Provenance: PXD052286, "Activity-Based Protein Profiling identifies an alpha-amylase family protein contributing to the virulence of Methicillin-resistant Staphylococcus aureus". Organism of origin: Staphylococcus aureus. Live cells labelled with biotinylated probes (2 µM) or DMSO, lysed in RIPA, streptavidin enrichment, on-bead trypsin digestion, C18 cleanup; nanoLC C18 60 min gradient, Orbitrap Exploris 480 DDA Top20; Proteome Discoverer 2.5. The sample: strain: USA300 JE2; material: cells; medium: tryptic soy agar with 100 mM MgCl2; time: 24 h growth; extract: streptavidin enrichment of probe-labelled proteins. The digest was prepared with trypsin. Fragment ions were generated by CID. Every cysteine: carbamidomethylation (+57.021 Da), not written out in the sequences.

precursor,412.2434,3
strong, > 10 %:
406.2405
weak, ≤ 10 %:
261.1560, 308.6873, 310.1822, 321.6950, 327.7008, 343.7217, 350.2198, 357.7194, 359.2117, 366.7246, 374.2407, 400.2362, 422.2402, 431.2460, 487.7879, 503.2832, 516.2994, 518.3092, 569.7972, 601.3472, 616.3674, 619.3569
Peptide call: HLVPATLELGGK, 0.99
Chemical formula: C56H95N15O16
Theoretical neutral mass: 1233.7081 Da
Error: +0.2 ppm
Backbone bonds with an ion: 7 of 11
Species: Staphylococcus aureus
Peak assignments: y3 at 261.16; y6 2+ at 308.69; b6 2+ at 310.18; b3 at 350.22; b7-H2O 2+ at 357.72; y7 2+ at 359.21; b7 2+ at 366.72; y4 at 374.24; p-H2O 3+ at 406.24; b8-H2O 2+ at 422.24; b8 2+ at 431.25; b9 2+ at 487.79; y5 at 503.28; b10 2+ at 516.30; b5 at 518.31; b6-H2O at 601.35; y6 at 616.37; b6 at 619.36